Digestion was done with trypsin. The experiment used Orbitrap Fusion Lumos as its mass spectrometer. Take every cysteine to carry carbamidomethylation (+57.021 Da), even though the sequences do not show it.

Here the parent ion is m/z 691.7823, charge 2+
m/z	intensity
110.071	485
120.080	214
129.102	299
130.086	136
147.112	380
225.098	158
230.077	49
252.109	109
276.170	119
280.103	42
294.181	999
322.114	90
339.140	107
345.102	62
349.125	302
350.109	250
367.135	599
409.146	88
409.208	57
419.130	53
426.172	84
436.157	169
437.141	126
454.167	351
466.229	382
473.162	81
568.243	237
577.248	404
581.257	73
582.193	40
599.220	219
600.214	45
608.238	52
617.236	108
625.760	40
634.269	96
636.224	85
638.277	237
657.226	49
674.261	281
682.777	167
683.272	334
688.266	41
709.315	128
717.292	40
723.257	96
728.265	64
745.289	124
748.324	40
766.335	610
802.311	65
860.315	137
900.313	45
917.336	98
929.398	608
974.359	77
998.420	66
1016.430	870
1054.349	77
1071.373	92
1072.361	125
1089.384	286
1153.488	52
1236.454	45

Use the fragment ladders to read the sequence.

The 2+ precursor at m/z 691.7823 corresponds to a neutral mass of 1381.550 Da.

Series: y; read from: C-terminus; start: water plus a proton (19.018):
y1 147.112: +128.094 = K
y2 294.181: +147.069 = F
y3 409.208: +115.027 = D
y4 466.229: +57.021 = G
y5 581.257: +115.028 = D
y6 638.277: +57.020 = G
y7 709.315: +71.038 = A
y8 766.335: +57.020 = G
y9 929.398: +163.063 = Y
y10 1016.430: +87.032 = S
y11 1153.488: +137.058 = H
Delta mass, final y ion to intact peptide (MH+): 229.07 = a gap that may be D + N (this step gives no order)

In the b series, reading runs from the N-terminus and begins at a proton (1.007):
b2 230.077: +229.070 = a gap that may be D + N (this step gives no order)
b3 367.135: +137.058 = H
b4 454.167: +87.032 = S
b5 617.236: +163.069 = Y
b? 745.289: +128.053 = a gap that may be Q, or A + G (this step gives no order)
b? 802.311: +57.022 = G
b? 917.336: +115.025 = D
b? 974.359: +57.023 = G
b? 1089.384: +115.025 = D
b? 1236.454: +147.070 = F
MH+ minus water minus the last b ion: 128.09 = K

Combined: [229.070 Da]HSYGAGDGDFK. These steps give only the mass of each gap.

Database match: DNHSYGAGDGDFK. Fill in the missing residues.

- DN: calculated 229.070, observed 229.070
The whole peptide comes to 1381.553 Da, against 1381.550 measured.

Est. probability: 0.99
Ions assigned:
immonium H: 110.07
immonium F: 120.08
y1-H2O: 129.10
y1-NH3: 130.09
y1: 147.11
internal-HS: 225.10
b2: 230.08
internal-NH: 252.11
y2-H2O: 276.17
y2: 294.18
a3: 339.14
internal-GDGD: 345.10
b3-H2O: 349.13
b3-NH3: 350.11
b3: 367.14
y3: 409.21
a4: 426.17
b4-H2O: 436.16
b4-NH3: 437.14
b4: 454.17
y4: 466.23
y11-H2O^2: 568.24
y11^2: 577.25
y5: 581.26
b5-H2O: 599.22
b5: 617.24
y12-NH3^2: 625.76
y12^2: 634.27
y6: 638.28
b6-NH3: 657.23
precursor-H2O^2: 682.78
precursor-NH3^2: 683.27
y7: 709.32
a7: 717.29
b7-NH3: 728.27
b7: 745.29
y8-H2O: 748.32
y8: 766.34
b8: 802.31
b9-NH3: 900.31
b9: 917.34
y9: 929.40
b10: 974.36
y10-H2O: 998.42
y10: 1016.43
b11-H2O: 1071.37
b11-NH3: 1072.36
b11: 1089.38
y11: 1153.49
b12: 1236.45